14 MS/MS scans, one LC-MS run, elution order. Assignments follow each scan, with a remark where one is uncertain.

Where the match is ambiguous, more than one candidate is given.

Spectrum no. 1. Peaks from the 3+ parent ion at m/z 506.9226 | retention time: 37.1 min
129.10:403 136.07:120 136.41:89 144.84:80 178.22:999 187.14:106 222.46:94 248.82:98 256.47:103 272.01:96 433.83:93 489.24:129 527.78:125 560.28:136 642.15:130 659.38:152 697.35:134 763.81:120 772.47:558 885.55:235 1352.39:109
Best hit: AGAAHGAGAGAGAAAGPGAR [40%]
Assignments:
y(14)²⁺ 527.78
b(16)²⁺ 560.28

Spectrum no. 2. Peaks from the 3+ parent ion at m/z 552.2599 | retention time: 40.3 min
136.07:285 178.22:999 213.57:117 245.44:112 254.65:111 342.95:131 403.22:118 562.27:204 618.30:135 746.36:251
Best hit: [Acetyl]-AERGGAGGGPGGAGGGSGQR [60%]
Assignments:
y(7) 618.30
y(9) 746.36

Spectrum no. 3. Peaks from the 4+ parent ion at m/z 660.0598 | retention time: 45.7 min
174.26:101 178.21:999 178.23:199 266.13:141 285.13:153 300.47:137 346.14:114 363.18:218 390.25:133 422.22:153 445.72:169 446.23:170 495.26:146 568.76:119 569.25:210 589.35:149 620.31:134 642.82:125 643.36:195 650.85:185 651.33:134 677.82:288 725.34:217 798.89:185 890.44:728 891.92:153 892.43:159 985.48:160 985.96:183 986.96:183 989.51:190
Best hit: HQGVM[Oxidation]VGMGQK[GG]DSYVGDEAQSKR [99%]
Mods: oxidation on M5 and a diglycine remnant of ubiquitin on K11 | Precursor mass error: +1.1 ppm | Order not shown by the fragments: H1-Q2, G3-V4, M8-Q10, S13-Y14, G16-E18, A19-Q20, S21-R23
Assignments:
b(2) 266.13
b(5)²⁺ 285.13
b(7)²⁺ 363.18
y(3) 390.25
b(4) 422.22
y(8)²⁺ 445.72
y(8)²⁺ 13C 446.23
y(9)²⁺ 495.26
b(5) 569.25
y(5) 589.35
y(11)²⁺ 620.31
y(12)²⁺ 677.82
b(7) 725.34
y(13)²⁺ 798.89
y(8) 890.44
y(17)²⁺ 985.48
y(9) 989.51

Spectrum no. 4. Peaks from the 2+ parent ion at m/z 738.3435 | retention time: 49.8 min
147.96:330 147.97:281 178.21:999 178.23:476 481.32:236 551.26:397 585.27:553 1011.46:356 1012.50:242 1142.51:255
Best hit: SVFMSSTTSASGTGR [60%]
Assignments:
y(11) 1011.46
y(12) 1142.51

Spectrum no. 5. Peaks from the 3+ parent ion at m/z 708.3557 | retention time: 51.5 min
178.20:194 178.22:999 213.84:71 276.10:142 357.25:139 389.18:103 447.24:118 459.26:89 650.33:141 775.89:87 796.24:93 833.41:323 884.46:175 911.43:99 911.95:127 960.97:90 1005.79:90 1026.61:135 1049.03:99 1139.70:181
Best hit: TTVGVDGSLYK[GG]THPQYSR [90%]
Mods: a diglycine remnant of ubiquitin on K11 | Precursor mass error: +0.4 ppm | Order not shown by the fragments: G4-V5, G7-H13, P14-R18
Assignments:
internal PQY 389.18
y(5) 650.33
y(12)²⁺ 775.89
y(13)²⁺ 833.41
y(15)²⁺ 911.43
y(16)²⁺ 960.97

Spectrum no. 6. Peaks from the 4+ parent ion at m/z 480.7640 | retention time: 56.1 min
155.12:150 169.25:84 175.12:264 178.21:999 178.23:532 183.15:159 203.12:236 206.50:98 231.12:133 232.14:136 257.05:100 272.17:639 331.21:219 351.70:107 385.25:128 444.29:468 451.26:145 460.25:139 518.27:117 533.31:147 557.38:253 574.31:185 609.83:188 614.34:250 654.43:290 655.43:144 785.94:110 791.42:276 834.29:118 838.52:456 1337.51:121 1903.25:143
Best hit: DFEQISKTIRK[GG]EVGR [75%] or DFEQISK[GG]TIRKEVGR [5%]
Assignments for the first candidate:
y(1) 175.12
y(2) 232.14
y(3) 331.21
y(5)²⁺ 351.70
y(4) 460.25
b(10)²⁺ 609.83

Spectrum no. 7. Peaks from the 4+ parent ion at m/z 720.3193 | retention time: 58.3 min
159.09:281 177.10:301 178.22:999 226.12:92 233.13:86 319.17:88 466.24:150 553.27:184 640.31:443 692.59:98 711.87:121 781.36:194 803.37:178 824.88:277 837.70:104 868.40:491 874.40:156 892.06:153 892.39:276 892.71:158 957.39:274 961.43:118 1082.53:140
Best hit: GFYDKDSSGWSSSK[GG]DKDAYSSFGSR [55%] or GFYDKDSSGWSSSKDK[GG]DAYSSFGSR [40%]
Assignments for the first candidate:
imm(W) 159.09
a(2) 177.10
y(3) 319.17
y(4) 466.24
y(5) 553.27
y(6) 640.31
y(13)²⁺ 781.36
y(7) 803.37
y(14)²⁺ 824.88
y(22)³⁺ 837.70
y(15)²⁺ 868.40
y(8) 874.40
y(23)³⁺ 892.06
y(23)³⁺ 13C 892.39
b(9) 957.39
y(16)²⁺ 961.43

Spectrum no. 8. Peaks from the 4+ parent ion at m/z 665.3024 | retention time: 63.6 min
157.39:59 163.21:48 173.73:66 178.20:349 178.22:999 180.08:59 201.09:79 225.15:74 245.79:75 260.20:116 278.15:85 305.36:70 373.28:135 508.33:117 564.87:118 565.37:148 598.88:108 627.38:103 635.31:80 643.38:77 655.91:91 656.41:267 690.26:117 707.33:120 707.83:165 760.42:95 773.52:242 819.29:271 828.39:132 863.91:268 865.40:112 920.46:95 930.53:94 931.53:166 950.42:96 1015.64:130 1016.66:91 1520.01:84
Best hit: KDDTDDEIAK[GG]YDGKWEVEEMK [80%] or KDDTDDEIAKYDGK[GG]WEVEEMK [10%]
Assignments for the first candidate:
y(2) 278.15
y(5) 635.31
b(6) 690.26
y(11)²⁺ 707.33
y(11)²⁺ 13C 707.83
b(7) 819.29
y(12)²⁺ 828.39
y(13)²⁺ 863.91
y(14)²⁺ 920.46
y(7) 950.42

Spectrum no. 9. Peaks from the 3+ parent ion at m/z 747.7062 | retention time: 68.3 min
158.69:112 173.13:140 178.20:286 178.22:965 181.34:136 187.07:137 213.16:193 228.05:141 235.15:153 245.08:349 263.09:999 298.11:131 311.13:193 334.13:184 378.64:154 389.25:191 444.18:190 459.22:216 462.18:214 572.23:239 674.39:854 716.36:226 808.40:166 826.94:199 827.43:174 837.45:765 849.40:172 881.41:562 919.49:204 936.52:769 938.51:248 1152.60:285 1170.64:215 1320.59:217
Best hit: KFLDGIYVSEK[GG]GTVQQADE [90%]
Mods: a diglycine remnant of ubiquitin on K11 | Precursor mass error: +0.3 ppm | Order not shown by the fragments: K1-L3, D4-I6, S9-E10, K11-Q15, D18-E19
Assignments:
internal AD 187.07
y(2)-H2O 245.08
y(2) 263.09
y(3) 334.13
b(3) 389.25
y(4)-H2O 444.18
internal SEK[GG] 459.22
y(4) 462.18
y(5)-H2O 572.23
b(6) 674.39
b(7) 837.45
b(8)-NH3 919.49
b(8) 936.52
b(10) 1152.60

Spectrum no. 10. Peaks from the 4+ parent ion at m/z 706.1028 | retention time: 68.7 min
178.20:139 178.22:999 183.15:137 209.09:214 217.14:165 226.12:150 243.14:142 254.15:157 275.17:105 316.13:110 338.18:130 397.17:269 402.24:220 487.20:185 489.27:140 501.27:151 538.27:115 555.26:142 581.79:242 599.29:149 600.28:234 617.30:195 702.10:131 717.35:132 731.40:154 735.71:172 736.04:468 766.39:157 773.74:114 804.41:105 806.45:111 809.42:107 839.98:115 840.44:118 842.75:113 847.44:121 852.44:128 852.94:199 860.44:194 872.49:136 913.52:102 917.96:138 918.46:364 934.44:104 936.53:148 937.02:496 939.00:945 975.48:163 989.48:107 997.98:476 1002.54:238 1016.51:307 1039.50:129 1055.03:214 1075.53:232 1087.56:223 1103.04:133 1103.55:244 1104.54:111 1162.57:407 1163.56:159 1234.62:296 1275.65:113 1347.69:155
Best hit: QGFGNLPIC[Carbamidomethyl]MAK[GG]THLSLSHNPEQK [90%]
Mods: carbamidomethylation on C9 and a diglycine remnant of ubiquitin on K12 | Precursor mass error: +0.8 ppm | Order not shown by the fragments: Q1-L6, P7-I8, A11-L15, S16-N20, P21-E22, Q23-K24
Assignments:
y(2) 275.17
b(3)-NH3 316.13
b(5)-NH3 487.20
y(4) 501.27
b(6)-H2O 599.29
b(6)-NH3 600.28
b(6) 617.30
y(18)³⁺ 735.71
b(8)-H2O 809.42
y(14)²⁺ 852.44
y(14)²⁺ 13C 852.94
y(15)²⁺ 917.96
y(16)-NH3²⁺ 989.48
y(16)²⁺ 997.98
y(9) 1039.50
y(18)²⁺ 1103.04
y(18)²⁺ 13C 1103.55

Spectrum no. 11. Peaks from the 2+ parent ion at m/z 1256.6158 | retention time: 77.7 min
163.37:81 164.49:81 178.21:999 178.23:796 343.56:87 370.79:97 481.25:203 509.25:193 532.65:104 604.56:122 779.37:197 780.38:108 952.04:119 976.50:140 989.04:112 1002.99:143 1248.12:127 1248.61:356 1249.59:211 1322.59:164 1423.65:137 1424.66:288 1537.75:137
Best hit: [Gln->pyro-Glu]-QLFHPEQLITGK[GG]EDAANNYAR [90%]
Mods: cyclisation to pyroglutamate on the N-terminus and a diglycine remnant of ubiquitin on K12 | Precursor mass error: +1.1 ppm | Order not shown by the fragments: Q1-H4, P5-L8, G11-D14, A15-R21
Assignments:
a(4) 481.25
b(4) 509.25
y(7) 779.37
b(8) 976.50
p-NH3²⁺ 1248.12
p-NH3²⁺ 13C 1248.61
y(11) 1322.59
y(12) 1423.65

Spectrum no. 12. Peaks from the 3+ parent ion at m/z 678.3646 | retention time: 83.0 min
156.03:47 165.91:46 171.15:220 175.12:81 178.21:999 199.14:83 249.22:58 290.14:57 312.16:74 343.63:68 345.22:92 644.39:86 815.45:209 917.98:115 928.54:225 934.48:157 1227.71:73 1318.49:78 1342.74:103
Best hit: VVDTLYDGK[GG]LGNWLAVR [99%]
Mods: a diglycine remnant of ubiquitin on K9 | Precursor mass error: -1.1 ppm | Order not shown by the fragments: D3-Y6, G8-K9, G11-N12, W13-L14, A15-V16
Assignments:
a(2) 171.15
y(1) 175.12
b(2) 199.14
y(3) 345.22
y(5) 644.39
y(7) 815.45
y(15)²⁺ 917.98
y(8) 928.54
y(10) 1227.71
y(11) 1342.74

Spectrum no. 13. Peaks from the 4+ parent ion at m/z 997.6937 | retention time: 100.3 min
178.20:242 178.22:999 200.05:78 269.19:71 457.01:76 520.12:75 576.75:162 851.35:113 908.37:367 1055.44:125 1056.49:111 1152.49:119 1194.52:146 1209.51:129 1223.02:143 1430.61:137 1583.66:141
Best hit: GIGMGNIGPAGMGMEGIGFGINK[GG]MGGMEGPFGGGMENMGR [90%]
Mods: a diglycine remnant of ubiquitin on K23 | Precursor mass error: -0.7 ppm | Order not shown by the fragments: G1-M12, G13-G16, F19-M24, G25-E28, G33-R40
Assignments:
y(11)²⁺ 576.75
y(8) 851.35
y(9) 908.37
y(10) 1055.44
b(12) 1056.49
y(11) 1152.49
y(22)²⁺ 1194.52
y(12) 1209.51
y(23)²⁺ 1223.02
b(16) 1430.61
y(16) 1583.66

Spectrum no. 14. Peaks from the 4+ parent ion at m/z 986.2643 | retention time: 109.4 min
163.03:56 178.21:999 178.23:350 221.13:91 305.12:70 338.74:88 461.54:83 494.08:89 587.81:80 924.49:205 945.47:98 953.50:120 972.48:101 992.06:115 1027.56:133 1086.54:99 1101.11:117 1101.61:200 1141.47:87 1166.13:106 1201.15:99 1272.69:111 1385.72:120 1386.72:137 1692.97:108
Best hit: LPSGLGC[Carbamidomethyl]STVLSPEGSAQFAAQIFGLSNHLVWSK[GG]LR [60%]
Assignments:
b(10) 972.48
y(16)²⁺ 992.06
y(17)²⁺ 1027.56
y(18)²⁺ 1101.11
y(18)²⁺ 13C 1101.61
y(22)²⁺ 1272.69
y(24)²⁺ 1385.72

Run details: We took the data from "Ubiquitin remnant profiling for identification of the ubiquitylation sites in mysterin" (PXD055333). Organism: Homo sapiens. Conditions of this sample: strain: HEK293T; material: cells; genotype: mysterin RZ finger mutant (H4509A) overexpression; extract: K-ε-GG ubiquitin remnant peptide enrichment. Cleaved with trypsin. How were the spectra acquired? On Orbitrap Fusion Lumos, using HCD.